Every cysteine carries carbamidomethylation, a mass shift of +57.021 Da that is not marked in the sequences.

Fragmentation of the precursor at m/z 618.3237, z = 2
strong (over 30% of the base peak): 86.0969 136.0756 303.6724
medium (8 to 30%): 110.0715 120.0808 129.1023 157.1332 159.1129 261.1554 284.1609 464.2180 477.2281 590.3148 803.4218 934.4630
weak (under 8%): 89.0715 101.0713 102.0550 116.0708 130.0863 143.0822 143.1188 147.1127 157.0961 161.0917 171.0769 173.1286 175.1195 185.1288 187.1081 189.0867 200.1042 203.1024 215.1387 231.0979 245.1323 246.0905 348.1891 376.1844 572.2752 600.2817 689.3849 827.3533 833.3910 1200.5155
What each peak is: y1 +K (147.1127), y2 +N (261.1554), y3 +D (376.1844), y4 +T (477.2281), y5 +L (590.3148), y6 +V (689.3849), y7 +N (803.4218), y8 +M (934.4630), b2 +ST (189.0867), y1-H2O (129.1023), y1-NH3 (130.0863), b2-H2O (171.0769), b3-H2O (284.1609), a2 (161.0917), int. TI (215.1387), int. IM (245.1323), int. MN (246.0905), imm(L/I) (86.0969)
Rank 1: STIMNVLTDNK - fairly high, 90%
Modifications: none | Elemental formula: C51H90N14O19S | Calculated monoisotopic mass: 1234.6227 Da | Mass error: +8.2 ppm | Explained intensity: 51% | Cleavages seen: 9 of 10 | Protein's organism: Streptococcus mutans | Observed mass: 1234.633 Da | Stretches of unproven order: S1-T2

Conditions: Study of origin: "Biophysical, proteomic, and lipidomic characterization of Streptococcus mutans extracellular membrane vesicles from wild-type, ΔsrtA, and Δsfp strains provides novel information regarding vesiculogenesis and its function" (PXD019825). Source organism: Streptococcus mutans serotype C. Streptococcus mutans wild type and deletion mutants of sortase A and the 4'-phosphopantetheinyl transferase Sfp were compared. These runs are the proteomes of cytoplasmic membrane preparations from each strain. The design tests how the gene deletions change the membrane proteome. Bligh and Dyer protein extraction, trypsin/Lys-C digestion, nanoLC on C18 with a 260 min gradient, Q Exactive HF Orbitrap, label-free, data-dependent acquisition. Conditions of this sample: material: cytoplasmic membrane; medium: Terleckyj defined medium; genotype: wild type. The peptides result from digestion with trypsin. The spectra were recorded on Q Exactive HF.